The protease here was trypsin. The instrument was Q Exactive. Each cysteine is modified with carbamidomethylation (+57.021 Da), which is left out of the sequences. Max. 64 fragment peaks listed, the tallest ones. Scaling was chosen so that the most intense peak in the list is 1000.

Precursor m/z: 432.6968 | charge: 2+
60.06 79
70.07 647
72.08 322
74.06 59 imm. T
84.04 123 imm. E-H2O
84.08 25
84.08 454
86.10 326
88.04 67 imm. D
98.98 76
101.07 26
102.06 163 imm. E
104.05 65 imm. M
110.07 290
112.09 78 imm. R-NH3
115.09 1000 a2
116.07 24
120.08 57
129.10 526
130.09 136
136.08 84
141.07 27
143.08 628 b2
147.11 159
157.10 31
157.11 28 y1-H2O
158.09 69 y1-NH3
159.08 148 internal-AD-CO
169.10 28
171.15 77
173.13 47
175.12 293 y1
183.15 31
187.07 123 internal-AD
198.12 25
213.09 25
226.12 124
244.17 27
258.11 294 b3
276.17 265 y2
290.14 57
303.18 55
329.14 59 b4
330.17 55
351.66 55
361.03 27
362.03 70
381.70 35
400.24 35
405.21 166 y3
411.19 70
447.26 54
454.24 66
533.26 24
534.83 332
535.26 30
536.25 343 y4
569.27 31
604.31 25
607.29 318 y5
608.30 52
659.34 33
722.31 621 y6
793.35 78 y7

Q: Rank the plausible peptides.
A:
- AADAMETR - 99%